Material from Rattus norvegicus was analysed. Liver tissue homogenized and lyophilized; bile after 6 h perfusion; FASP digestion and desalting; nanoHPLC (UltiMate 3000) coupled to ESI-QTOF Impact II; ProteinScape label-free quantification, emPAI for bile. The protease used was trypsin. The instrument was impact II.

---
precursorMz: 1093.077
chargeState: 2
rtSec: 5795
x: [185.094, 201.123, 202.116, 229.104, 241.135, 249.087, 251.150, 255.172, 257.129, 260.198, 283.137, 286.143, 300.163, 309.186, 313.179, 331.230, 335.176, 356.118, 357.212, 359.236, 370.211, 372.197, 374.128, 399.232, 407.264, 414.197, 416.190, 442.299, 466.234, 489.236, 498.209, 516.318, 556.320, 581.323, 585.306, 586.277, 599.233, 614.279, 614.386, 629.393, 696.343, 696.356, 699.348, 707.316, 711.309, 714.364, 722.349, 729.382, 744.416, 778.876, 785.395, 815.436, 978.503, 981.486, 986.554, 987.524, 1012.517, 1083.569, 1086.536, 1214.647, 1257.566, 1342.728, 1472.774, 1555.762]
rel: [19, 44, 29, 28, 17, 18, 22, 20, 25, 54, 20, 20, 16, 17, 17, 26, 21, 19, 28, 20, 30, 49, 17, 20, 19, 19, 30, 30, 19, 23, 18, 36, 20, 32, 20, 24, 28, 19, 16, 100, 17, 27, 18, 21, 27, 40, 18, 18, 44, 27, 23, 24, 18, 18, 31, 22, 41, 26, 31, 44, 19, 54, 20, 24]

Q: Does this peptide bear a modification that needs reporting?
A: Negative.

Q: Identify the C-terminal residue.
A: Lysine [K].

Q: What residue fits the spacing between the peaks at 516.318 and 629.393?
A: The peaks are 113.075 apart, matching leucine or isoleucine (L/I) with residue mass 113.084.

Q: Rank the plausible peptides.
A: LSVGLEDEKDLLEDLGQALK (prob. 99%)

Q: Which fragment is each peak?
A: b2 (201.12), y2 (260.20), y3 (331.23), b4 (357.21), internal DLGQ (414.20), y5 (516.32), b6-H2O (581.32), y6 (629.39), b7-H2O (696.36), b7 (714.36), y7 (744.42), b14++ (778.88), y14-NH3++ (785.40), y9 (986.55), b10 (1086.54), y11 (1214.65)

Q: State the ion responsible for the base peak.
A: m/z 629.393, ion y6, the last 6 residues (LGQALK), charge 1+.